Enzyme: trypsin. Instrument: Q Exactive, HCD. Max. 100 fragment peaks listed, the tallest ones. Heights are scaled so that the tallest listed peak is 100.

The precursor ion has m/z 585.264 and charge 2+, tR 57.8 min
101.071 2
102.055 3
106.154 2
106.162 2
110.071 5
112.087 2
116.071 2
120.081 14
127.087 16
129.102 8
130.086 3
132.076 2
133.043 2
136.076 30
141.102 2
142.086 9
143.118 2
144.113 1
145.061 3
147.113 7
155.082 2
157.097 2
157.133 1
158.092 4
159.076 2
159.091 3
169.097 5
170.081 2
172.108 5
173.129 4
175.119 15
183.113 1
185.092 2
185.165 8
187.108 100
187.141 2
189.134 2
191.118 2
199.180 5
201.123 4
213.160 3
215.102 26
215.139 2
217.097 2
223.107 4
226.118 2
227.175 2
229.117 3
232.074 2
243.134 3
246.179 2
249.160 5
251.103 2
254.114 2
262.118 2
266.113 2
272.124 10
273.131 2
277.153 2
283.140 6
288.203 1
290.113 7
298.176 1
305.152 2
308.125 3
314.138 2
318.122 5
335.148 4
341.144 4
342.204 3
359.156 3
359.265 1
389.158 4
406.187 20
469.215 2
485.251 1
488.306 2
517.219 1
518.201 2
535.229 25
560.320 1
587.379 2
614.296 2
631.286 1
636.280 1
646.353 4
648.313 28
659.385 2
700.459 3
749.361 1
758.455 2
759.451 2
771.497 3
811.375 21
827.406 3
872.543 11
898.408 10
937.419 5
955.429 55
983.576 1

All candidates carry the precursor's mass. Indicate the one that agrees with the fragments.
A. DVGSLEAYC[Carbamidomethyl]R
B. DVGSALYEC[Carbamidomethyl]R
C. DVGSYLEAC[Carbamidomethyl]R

It's C: DVGSYLEAC[Carbamidomethyl]R. b and y ion matches: 9 for A, 9 for B and 11 for C.

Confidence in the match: firm
Peak identities:
- 102.06: imm(E)
- 112.09: imm(R-NH3)
- 129.10: internal VG-CO
- 133.04: imm(C(cam))
- 136.08: imm(Y)
- 145.06: internal GS
- 157.10: internal VG
- 158.09: y1-NH3+
- 175.12: y1+
- 187.11: a2+
- 215.10: b2+
- 215.14: internal LE-CO
- 223.11: internal SY-CO
- 232.07: internal AC[Carbamidomethyl]
- 243.13: internal LE
- 249.16: internal YL-CO
- 251.10: internal SY
- 254.11: b3-H2O+
- 272.12: b3+
- 277.15: internal YL
- 290.11: internal GSY-H2O
- 308.13: internal GSY
- 318.12: y2-NH3+
- 335.15: y2+
- 341.14: b4-H2O+
- 359.16: b4+
- 389.16: y3-NH3+
- 406.19: y3+
- 469.22: y8-H2O++
- 517.22: y4-H2O+
- 518.20: y4-NH3+
- 535.23: y4+
- 631.29: y5-NH3+
- 648.31: y5+
- 811.38: y6+
- 898.41: y7+
- 937.42: y8-H2O+
- 955.43: y8+